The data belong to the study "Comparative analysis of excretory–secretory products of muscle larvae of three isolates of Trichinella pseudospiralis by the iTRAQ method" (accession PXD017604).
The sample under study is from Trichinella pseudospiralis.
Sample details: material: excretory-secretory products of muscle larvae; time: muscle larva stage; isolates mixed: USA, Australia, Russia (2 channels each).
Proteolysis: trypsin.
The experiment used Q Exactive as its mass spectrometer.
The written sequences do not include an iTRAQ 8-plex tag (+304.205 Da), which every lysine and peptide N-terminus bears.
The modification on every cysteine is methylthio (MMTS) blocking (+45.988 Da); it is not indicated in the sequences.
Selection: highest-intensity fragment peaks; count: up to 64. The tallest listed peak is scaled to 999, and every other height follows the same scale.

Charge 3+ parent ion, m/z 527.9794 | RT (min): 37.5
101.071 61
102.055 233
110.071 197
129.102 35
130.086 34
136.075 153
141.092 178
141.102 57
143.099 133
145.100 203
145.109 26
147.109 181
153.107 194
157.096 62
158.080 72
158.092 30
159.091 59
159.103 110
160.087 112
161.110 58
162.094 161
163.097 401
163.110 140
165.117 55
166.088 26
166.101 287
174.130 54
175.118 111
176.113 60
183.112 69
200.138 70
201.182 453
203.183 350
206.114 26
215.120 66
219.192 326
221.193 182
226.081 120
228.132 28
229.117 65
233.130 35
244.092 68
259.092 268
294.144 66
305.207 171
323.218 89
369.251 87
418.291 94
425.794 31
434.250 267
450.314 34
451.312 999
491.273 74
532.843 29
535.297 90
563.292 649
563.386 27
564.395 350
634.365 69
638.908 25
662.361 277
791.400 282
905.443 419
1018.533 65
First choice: EEVENLIK (near certain, 99%)
Mods: only the fixed ones; Molecular formula: C56[13C]14H120N16[15N]2O22; Calculated mass: 1580.9235 Da; Error: -4.5 ppm; Intensity explained: 39%; Cleavages seen: 7 of 7; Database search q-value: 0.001; Source protein: Proteasome subunit alpha type (Psma5, A0A0V0Y3E9); Location: 244-251; Observed mass: 1580.916 Da
Ions assigned:
101.071 61 ?
102.055 233 imm E
110.071 197 ?
129.102 35 ?
130.086 34 ?
136.075 153 ?
141.092 178 ?
141.102 57 ?
143.099 133 ?
145.100 203 ?
145.109 26 ?
147.109 181 ?
153.107 194 ?
157.096 62 ?
158.080 72 ?
158.092 30 ?
159.091 59 ?
159.103 110 ?
160.087 112 ?
161.110 58 ?
162.094 161 ?
163.097 401 ?
163.110 140 ?
165.117 55 ?
166.088 26 ?
166.101 287 ?
174.130 54 ?
175.118 111 ?
176.113 60 ?
183.112 69 ?
200.138 70 ?
201.182 453 ?
203.183 350 ?
206.114 26 ?
215.120 66 ?
219.192 326 ?
221.193 182 ?
226.081 120 ?
228.132 28 ?
229.117 65 ?
233.130 35 ?
244.092 68 ?
259.092 268 ?
294.144 66 ?
305.207 171 whole tag
323.218 89 ?
369.251 87 ?
418.291 94 ?
425.794 31 ?
434.250 267 b1+
450.314 34 ?
451.312 999 y1+
491.273 74 ?
532.843 29 ?
535.297 90 a2+
563.292 649 b2+
563.386 27 ?
564.395 350 y2+
634.365 69 a3+
638.908 25 ?
662.361 277 b3+
791.400 282 b4+
905.443 419 b5+
1018.533 65 b6+